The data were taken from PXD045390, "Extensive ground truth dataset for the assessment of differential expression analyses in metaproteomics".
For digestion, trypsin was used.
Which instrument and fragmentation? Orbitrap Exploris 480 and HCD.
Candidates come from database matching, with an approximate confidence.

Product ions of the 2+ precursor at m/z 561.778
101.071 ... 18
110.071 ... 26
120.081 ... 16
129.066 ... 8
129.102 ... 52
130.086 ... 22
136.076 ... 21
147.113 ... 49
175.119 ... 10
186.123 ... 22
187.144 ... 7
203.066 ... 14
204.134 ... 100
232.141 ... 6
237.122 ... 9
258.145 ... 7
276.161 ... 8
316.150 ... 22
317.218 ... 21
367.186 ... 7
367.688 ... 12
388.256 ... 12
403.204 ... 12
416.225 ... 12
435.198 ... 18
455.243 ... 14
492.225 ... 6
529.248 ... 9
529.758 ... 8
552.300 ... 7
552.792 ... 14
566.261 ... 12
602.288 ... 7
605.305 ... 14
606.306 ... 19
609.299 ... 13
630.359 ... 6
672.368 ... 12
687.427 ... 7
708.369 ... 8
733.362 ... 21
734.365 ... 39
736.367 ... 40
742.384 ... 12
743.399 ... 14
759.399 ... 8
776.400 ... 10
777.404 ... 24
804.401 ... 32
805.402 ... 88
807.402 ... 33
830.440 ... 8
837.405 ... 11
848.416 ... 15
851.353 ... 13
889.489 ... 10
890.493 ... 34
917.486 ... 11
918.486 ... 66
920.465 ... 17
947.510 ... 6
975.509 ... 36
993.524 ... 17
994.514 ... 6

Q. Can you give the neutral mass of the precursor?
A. Evaluating 2 × (m/z − 1.00728) gives 1121.541 Da.

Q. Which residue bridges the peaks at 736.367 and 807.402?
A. The gap is 71.035, which matches alanine (A), residue mass 71.037.

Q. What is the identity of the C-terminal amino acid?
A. K, that is, lysine.

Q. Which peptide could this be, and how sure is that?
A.
- SDLAGIM(ox)ASNK | 0.99

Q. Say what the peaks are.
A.
mz,ion
129.102,y1-H2O+
130.086,y1-NH3+
147.113,y1+
203.066,b2+
316.150,b3+
566.261,y5+
672.368,y7-CH4SO+
736.367,y7+
807.402,y8+
Looks chimeric with: RYDGLQALGK (2+), giving y2+ 204.134, y3+ 317.218, y4+ 388.256, b3+ 435.198, b5+ 605.305, b6+ 733.362, b7+ 804.401, b8+ 917.486